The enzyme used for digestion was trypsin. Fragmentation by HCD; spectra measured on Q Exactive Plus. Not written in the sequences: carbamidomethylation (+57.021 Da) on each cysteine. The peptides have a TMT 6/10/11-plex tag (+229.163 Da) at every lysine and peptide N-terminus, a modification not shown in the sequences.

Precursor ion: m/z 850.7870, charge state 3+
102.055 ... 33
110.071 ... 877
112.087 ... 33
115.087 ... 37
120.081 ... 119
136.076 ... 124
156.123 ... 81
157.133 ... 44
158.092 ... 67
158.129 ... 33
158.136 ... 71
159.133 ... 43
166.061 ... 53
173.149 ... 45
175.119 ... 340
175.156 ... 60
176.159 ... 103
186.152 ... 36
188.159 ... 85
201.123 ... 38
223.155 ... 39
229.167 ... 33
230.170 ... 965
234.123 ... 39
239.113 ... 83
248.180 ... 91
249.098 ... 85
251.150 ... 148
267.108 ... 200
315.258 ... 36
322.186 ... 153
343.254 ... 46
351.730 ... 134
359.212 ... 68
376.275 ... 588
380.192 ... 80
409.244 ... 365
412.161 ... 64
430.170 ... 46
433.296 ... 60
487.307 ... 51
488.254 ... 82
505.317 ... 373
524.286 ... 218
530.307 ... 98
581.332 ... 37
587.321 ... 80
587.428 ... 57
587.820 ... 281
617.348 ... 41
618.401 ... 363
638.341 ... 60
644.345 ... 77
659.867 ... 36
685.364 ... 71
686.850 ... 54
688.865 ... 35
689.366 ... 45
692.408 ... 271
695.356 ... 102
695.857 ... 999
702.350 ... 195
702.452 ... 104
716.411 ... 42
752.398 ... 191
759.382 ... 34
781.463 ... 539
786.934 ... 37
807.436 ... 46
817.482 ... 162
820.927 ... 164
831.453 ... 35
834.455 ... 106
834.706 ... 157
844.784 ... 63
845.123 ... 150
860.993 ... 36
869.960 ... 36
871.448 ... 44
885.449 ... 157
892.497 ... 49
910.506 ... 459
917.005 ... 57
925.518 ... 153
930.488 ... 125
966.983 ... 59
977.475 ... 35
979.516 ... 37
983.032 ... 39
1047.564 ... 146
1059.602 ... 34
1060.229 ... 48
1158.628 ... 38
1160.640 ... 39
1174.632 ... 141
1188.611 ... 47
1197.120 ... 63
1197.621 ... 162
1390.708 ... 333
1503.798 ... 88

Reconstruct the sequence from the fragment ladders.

The neutral mass is 2549.339 Da for the 3+ precursor at m/z 850.7870.

Here is the y series, read from the C-terminus and starting from water plus a proton (19.018):
y1 376.275: +357.257 = K(+229.16)
y2 505.317: +129.042 = E
y3 618.401: +113.084 = L/I
y4 781.463: +163.062 = Y
y5 910.506: +129.043 = E
y6 1047.564: +137.058 = H
y7 1160.640: +113.076 = L/I
End of the y ladder to MH+: 1389.71 = a gap, left open

The b series is read from the N-terminus and starts from a proton (1.007):
b1 587.428: +586.421 = K(+229.16) with the terminal +229.16
b2 702.452: +115.024 = D
b3 817.482: +115.030 = D
b5 1059.602: +242.120 = possibly E + L/I, or N + Q (order not shown)
b6 1174.632: +115.030 = D
b8 1390.708: +216.076 = possibly D + T, or E + S (order not shown)
b9 1503.798: +113.090 = L/I

Putting the steps together: KDD<242.120>D<216.076>LHEYLEK. This is not a full sequence. L is written for L/I.

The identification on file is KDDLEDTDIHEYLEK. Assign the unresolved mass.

Gap 242.120 -> LE (242.127)
Gap 216.076 -> TD (216.075)
The whole peptide comes to 2549.347 Da, against 2549.339 measured.

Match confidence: 99%
Explained peaks: 376.28: y1, 505.32: y2, 618.40: y3, 781.46: y4, 910.51: y5, 1047.56: y6, 524.29: y6²⁺, 1160.64: y7, 688.87: y9²⁺, 587.43: b1, 702.45: b2, 351.73: b2²⁺, 817.48: b3, 409.24: b3²⁺, 1059.60: b5, 530.31: b5²⁺, 1174.63: b6, 587.82: b6²⁺, 638.34: b7²⁺, 1390.71: b8, 695.86: b8²⁺, 1503.80: b9, 752.40: b9²⁺, 820.93: b10²⁺, 885.45: b11²⁺, 966.98: b12²⁺, 487.31: y2-H2O, 892.50: y5-H2O, 686.85: b8-H2O²⁺, 844.78: precursor-H2O³⁺, 223.16: int IH-CO, 239.11: int HE-CO, 249.10: int HE-H2O, 251.15: int IH, 267.11: int HE, 380.19: int IHE, 412.16: int HEY-H2O, 430.17: int HEY, 102.06: Imm-E, 110.07: Imm-H, 136.08: Imm-Y, 230.17: intact tag, 689.37: y9²⁺+i, 845.12: precursor-H2O³⁺+i